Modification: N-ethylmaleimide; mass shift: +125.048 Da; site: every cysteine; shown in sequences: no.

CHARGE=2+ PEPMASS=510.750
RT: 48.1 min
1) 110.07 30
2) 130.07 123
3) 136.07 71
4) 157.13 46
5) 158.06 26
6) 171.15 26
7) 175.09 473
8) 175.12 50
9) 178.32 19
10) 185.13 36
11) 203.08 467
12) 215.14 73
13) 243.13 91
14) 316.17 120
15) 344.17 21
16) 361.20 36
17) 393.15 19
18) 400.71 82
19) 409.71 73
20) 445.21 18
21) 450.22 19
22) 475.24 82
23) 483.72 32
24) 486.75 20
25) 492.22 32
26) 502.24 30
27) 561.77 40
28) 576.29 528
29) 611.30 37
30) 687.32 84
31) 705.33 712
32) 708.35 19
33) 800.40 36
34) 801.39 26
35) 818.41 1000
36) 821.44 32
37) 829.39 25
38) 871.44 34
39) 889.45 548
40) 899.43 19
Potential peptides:
1) MALETNWR, 0.99
Modified residues: none | Theoretical neutral mass: 1019.4859 Da | Matched intensity: 89% | Bonds covered: 7 of 7 | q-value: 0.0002 | Precursor neutral mass: 1019.485 Da | Order not fixed by the main ion series: none
Peak labels: y1 (175.12) | y2 (361.20) | y3 (475.24) | y4 (576.29) | y5 (705.33) | y6 (818.41) | y6²⁺ (409.71) | y7 (889.45) | b2 (203.08) | b3 (316.17) | b4 (445.21) | y2-NH3 (344.17) | y5-H2O (687.32) | y6-H2O (800.40) | y6-NH3 (801.39) | y6-H2O²⁺ (400.71) | y7-H2O (871.44) | a2 (175.09) | precursor-NH3²⁺ (502.24) | int AL-CO (157.13) | int AL (185.13) | int LE-CO (215.14) | int LE (243.13)

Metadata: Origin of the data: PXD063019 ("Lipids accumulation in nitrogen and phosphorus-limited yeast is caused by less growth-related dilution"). The study covers Yarrowia lipolytica and Rhodotorula toruloides. Conditions of this sample: strain: IFO0880; material: cells; method: label-free data-dependent acquisition, Orbitrap Fusion Lumos. Protease used: trypsin. Fragmentation was done with HCD.